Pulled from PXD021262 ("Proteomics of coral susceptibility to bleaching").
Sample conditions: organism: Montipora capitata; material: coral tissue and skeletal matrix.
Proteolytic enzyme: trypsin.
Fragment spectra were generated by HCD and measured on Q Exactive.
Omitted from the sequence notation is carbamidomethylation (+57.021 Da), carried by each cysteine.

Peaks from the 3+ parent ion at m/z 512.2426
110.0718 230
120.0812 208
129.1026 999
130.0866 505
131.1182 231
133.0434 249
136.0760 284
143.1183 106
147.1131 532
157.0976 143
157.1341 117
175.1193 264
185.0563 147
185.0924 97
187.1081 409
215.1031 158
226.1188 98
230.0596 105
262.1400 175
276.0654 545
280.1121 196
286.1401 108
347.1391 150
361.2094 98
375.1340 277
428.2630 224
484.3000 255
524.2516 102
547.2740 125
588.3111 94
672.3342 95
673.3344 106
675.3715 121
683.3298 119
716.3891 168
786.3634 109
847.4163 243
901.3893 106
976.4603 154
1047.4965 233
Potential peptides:
1. ICDVAEGDKADVN(+0.98)K, probability 0.99
Elemental formula: C62H103N17O26S
Error: +5.1 ppm
Share of listed intensity explained: 45%
Bonds covered: 8 of 13
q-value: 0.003
Neutral mass: 1533.706 Da
Peak assignments: 129.10 -> y1-H2O; 147.11 -> y1; 130.09 -> y1-NH3; 375.13 -> internal CDV; 133.04 -> C(cam) immonium; 847.42 -> y8; 1047.50 -> y10; 262.14 -> y2; 976.46 -> y9; 547.27 -> y5; 675.37 -> y6; 286.14 -> internal DVA; 524.25 -> y10^2; 361.21 -> y3